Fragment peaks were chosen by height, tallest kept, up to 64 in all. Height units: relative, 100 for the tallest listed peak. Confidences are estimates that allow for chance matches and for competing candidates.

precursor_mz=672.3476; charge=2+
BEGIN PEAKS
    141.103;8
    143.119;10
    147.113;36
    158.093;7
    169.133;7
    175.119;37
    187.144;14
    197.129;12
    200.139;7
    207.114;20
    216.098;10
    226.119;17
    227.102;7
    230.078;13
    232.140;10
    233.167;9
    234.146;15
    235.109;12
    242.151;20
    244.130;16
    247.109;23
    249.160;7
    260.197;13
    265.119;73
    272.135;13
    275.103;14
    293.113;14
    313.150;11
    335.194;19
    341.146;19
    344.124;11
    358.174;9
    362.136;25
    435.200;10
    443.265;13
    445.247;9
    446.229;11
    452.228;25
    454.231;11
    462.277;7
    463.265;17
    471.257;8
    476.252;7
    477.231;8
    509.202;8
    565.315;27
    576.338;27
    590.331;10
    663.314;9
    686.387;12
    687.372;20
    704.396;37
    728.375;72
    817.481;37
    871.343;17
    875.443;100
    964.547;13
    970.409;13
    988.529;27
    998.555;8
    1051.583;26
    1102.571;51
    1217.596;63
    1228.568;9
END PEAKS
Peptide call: EYSFIQIQTSK
Estimated confidence: 0.99
Elemental formula: C61H94N14O20
Matched intensity: 32%
Bond coverage: 8 of 10
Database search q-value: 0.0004
From protein: Mitochondrial cardiolipin hydrolase (A0A8R1WPB5)
Location: 151-161
Taxon: Bombyx mori
Residues the ladder does not order: E1-Y2, I7-Q8
Ion assignments: 147.113 y1, 234.146 y2, 265.119 a2, 275.103 b2-H2O, 293.113 b2, 335.194 y3, 362.136 b3-H2O, 446.229 y4-NH3, 471.257 int(QIQT), 476.252 int(SFIQ), 509.202 b4-H2O, 576.338 y5, 686.387 y6-H2O, 687.372 y6-NH3, 704.396 y6, 817.481 y7, 964.547 y8, 1051.583 y9

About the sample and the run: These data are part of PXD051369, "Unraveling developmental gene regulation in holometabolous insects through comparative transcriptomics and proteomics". Source organism: Bombyx mori. Sample details: material: whole animal; time: egg, freshly laid (white); stage: egg. The protein sample was treated with trypsin for digestion. How were the spectra acquired? On Orbitrap Exploris 480, using HCD.